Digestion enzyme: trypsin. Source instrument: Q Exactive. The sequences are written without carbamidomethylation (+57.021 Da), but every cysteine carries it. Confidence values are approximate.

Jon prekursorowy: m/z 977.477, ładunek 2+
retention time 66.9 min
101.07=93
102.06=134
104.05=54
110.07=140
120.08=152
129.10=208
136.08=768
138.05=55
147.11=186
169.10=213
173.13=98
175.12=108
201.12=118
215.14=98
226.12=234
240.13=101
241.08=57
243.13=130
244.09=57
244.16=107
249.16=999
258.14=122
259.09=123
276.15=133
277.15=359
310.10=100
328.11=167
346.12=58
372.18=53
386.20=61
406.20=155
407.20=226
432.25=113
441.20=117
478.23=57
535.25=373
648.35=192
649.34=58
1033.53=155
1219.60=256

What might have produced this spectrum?
YIEESIGESANLLGAMEK (confidence 0.99)

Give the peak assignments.
102.06 → immonium E
104.05 → immonium M
129.10 → y1-18
136.08 → immonium Y
147.11 → y1
173.13 → internal SI-28
201.12 → internal SI
215.14 → internal IE-28
241.08 → internal EE-18
243.13 → internal IE
249.16 → a2
258.14 → y2-18
259.09 → internal EE
276.15 → y2
277.15 → b2
328.11 → internal EES-18
346.12 → internal EES
372.18 → internal IEE
386.20 → internal SANL
406.20 → b3
407.20 → y3
478.23 → y4
535.25 → y5
648.35 → y6
1033.53 → y10
1219.60 → y12

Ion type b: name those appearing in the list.
b2 and b3.

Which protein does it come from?
Vesicular glutamate transporter 2 (Slc17a6, Q8BLE7), residues 281 to 298.

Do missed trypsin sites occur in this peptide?
Zero missed sites.